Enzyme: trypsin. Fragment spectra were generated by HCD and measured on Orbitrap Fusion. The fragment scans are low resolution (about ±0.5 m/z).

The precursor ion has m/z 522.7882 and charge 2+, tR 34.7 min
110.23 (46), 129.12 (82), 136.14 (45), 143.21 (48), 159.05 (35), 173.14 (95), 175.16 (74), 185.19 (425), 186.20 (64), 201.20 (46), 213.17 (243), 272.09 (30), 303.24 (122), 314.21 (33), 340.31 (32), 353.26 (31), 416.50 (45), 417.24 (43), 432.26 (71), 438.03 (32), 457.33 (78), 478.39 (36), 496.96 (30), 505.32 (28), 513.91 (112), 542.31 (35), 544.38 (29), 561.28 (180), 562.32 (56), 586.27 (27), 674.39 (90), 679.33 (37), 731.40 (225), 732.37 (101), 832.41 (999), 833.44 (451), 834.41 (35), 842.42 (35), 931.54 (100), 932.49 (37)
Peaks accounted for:
* 175.16 = y1
* 303.24 = y2
* 432.26 = y3
* 561.28 = y4
* 674.39 = y5
* 731.40 = y6
* 832.41 = y7
* 931.54 = y8
* 213.17 = b2
* 314.21 = b3
* 457.33 = y8-H2O++
* 353.26 = b4-H2O
* 185.19 = a2
* 513.91 = parent-H2O++
* 562.32 = y4 isotope
* 732.37 = y6 isotope
* 833.44 = y7 isotope
* 932.49 = y8 isotope
Best hit: IVTGIEEQR [very high, 99%]
Precursor mass error: +0.7 ppm
Intensity explained: 79%
Observed mass: 1043.562 Da